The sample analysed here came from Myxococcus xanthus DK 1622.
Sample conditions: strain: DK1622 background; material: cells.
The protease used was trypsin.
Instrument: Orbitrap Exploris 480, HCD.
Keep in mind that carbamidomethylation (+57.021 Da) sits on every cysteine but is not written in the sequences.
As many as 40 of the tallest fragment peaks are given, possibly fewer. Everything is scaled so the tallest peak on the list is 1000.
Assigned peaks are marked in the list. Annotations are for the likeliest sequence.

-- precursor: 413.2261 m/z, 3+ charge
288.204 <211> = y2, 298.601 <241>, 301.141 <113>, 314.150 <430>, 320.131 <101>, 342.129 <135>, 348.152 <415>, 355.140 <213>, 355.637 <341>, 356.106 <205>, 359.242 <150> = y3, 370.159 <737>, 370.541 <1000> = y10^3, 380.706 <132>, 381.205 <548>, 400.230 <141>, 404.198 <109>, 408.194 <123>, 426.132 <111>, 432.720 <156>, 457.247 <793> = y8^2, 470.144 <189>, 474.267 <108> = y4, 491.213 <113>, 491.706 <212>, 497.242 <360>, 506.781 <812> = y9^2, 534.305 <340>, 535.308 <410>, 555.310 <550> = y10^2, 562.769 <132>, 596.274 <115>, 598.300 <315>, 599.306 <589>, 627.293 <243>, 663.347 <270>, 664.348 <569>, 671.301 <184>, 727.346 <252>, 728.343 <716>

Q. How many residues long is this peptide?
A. 12 residues.

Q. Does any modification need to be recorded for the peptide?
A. No modifications to list.

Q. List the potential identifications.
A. GAPVARPDDALR (prob. 0.99)